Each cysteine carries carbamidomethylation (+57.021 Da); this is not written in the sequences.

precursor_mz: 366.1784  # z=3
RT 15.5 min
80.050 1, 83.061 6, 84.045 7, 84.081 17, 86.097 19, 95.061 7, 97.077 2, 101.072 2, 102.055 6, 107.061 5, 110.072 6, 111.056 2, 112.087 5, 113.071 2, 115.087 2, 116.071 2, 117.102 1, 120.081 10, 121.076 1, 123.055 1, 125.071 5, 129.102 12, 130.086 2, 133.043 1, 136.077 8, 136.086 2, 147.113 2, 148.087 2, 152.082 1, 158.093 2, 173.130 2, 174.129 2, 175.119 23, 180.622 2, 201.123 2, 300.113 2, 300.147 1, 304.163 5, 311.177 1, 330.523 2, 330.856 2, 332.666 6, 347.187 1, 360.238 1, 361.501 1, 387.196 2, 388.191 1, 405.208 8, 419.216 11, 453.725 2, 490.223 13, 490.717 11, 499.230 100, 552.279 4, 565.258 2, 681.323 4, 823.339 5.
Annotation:
| m/z | ion |
|---|---|
| 499.230 | y7²⁺ |
| 175.119 | y1 |
| 490.223 | y7-H2O²⁺ |
| 490.717 | y7-NH3²⁺ |
| 419.216 | y6²⁺ |
| 120.081 | imm. F |
| 405.208 | y3 |
| 84.045 | imm. E-H2O |
| 102.055 | imm. E |
| 304.163 | y2 |
| 112.087 | imm. R-NH3 |
| 681.323 | y5 |
| 552.279 | y4 |
| 158.093 | y1-NH3 |
| 387.196 | y3-H2O |
| 133.043 | imm. C(cam) |
Hits:
1. VCREFTER (0.99)
Mods: only the fixed ones; Calculated mass: 1095.5131 Da; Bond coverage: 7 of 7; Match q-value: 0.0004; Precursor neutral mass: 1095.513 Da; Stretches of unproven order: none

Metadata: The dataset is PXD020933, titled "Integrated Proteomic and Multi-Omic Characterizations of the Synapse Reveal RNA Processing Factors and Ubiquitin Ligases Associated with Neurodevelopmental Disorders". Organisms in this study: Homo sapiens and Mus musculus. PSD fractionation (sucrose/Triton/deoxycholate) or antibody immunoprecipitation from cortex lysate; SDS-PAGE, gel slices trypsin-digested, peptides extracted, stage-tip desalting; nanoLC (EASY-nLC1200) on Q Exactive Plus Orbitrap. Conditions of this sample: strain: hiPSC-derived induced neurons; material: induced neurons; time: 3 weeks; extract: postsynaptic density fraction. The protease used was trypsin. Fragmentation was carried out by HCD.